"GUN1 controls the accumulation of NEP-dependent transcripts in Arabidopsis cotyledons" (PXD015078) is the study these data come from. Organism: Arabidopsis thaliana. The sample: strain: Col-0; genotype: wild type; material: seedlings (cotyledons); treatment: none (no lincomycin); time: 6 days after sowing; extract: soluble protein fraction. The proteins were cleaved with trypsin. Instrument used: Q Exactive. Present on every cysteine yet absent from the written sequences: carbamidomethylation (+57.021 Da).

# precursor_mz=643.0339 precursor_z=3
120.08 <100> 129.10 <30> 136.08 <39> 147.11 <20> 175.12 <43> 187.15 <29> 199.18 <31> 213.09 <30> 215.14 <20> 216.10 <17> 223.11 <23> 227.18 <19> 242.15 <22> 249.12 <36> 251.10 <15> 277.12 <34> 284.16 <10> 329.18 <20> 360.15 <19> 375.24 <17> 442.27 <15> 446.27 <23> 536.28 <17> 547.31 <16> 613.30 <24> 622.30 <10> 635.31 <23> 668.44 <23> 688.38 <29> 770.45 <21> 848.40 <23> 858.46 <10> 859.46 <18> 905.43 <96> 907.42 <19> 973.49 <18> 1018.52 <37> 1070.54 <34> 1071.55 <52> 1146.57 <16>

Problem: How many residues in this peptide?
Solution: A total of 17 residues.

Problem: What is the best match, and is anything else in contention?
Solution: LLNTLLLQLGCNQATVR, high

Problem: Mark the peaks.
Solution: 175.12 y1; 375.24 y3; 446.27 y4; 688.38 y6; 848.40 y7; 905.43 y8; 1018.52 y9; 1146.57 y10; 227.18 b2; 442.27 b4; 668.44 b6; 199.18 a2; 329.18 internal LNT

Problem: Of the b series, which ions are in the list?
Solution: b2, b4 and b6.

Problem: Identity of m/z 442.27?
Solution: The ion b4 accounts for m/z 442.27: the first 4 residues (LLNT), charge 1+.

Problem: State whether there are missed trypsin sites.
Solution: None present.

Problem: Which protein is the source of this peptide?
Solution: Cullin-associated NEDD8-dissociated protein 1 (CAND1, Q8L5Y6), residues 172 to 188 (shared; other genes: 3).